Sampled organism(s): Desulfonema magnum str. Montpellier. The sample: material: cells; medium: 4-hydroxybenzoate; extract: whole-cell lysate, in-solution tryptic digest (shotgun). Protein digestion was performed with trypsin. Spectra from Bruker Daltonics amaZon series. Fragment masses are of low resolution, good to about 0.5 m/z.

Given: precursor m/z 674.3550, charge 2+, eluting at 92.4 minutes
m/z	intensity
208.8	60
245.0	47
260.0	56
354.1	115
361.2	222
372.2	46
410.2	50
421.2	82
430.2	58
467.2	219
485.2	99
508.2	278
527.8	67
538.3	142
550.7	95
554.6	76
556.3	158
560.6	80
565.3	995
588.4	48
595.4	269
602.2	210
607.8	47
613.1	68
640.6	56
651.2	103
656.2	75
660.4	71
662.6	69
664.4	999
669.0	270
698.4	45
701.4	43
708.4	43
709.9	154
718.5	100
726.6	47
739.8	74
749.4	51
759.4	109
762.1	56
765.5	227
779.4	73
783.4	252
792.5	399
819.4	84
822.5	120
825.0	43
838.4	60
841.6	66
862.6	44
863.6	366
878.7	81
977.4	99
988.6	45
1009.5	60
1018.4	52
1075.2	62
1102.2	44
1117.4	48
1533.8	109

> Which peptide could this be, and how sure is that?
ENQIAGAVGFSVR
Confidence in the match: 99%

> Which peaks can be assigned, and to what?
361.2 y3 +SVR, 508.2 y4 +F, 565.3 y5 +G, 664.4 y6 +V, 792.5 y8 +GA, 863.6 y9 +A, 372.2 b3 +ENQ, 485.2 b4 +I, 556.3 b5 +A, 783.4 b8 +GAV, 718.5 y7-NH3, 354.1 b3-H2O, 467.2 b4-H2O, 538.3 b5-H2O, 595.4 b6-H2O, 765.5 b8-H2O, 822.5 b9-H2O

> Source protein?
AprA (aprA, A6YCU3), residues 198 to 210; the same sequence is also encoded elsewhere (other genes: 1).